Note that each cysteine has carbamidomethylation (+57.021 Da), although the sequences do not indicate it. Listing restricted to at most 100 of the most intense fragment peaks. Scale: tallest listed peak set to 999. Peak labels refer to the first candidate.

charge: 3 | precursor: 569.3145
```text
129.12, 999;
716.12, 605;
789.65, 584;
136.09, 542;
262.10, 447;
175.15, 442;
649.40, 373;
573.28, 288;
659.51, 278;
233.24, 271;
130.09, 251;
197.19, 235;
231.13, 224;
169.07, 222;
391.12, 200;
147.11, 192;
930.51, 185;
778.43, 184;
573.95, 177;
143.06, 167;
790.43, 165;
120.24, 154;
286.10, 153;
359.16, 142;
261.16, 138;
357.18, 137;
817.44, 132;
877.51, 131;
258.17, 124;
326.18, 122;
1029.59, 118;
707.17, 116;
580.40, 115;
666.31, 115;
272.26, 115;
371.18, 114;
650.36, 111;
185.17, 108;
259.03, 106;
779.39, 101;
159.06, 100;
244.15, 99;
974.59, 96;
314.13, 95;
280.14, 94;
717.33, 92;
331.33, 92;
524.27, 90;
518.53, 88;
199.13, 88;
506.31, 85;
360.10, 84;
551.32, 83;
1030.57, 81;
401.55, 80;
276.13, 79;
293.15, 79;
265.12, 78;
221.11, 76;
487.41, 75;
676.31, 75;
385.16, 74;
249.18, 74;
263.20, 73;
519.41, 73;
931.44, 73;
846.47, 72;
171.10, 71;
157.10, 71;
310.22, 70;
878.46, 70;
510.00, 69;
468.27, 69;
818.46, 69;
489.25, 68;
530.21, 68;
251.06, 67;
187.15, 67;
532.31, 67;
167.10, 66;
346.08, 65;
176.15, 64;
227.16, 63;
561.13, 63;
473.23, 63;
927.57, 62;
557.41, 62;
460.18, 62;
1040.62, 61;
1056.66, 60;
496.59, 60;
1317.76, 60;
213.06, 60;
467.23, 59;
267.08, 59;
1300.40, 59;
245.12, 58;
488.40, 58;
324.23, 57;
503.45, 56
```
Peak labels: 120.24 imm(F), 157.10 y1-H2O, 175.15 y1, 244.15 y2-H2O, 258.17 b2-H2O, 262.10 y2, 276.13 b2, 371.18 b3-H2O or b7-H2O++, 391.12 y3, 487.41 b9++, 489.25 y4-NH3, 506.31 y4, 524.27 y9++, 561.13 b5, 573.28 y10++, 649.40 b12-H2O++, 659.51 y12++, 716.12 y13++, 789.65 y14++, 1317.76 y12
Match: KFLGDVVLTARDESR [99%]
Calculated monoisotopic mass: 1704.9159 Da | Mass error: +3.4 ppm | Backbone bonds with an ion: 10 of 14 | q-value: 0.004 | Measured neutral mass: 1704.922 Da

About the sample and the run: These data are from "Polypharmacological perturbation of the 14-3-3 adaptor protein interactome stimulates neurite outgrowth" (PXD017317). Derived from Rattus norvegicus. Protease used: trypsin. Source instrument: Orbitrap Fusion. Fragment masses are of low resolution, good to about 0.5 m/z.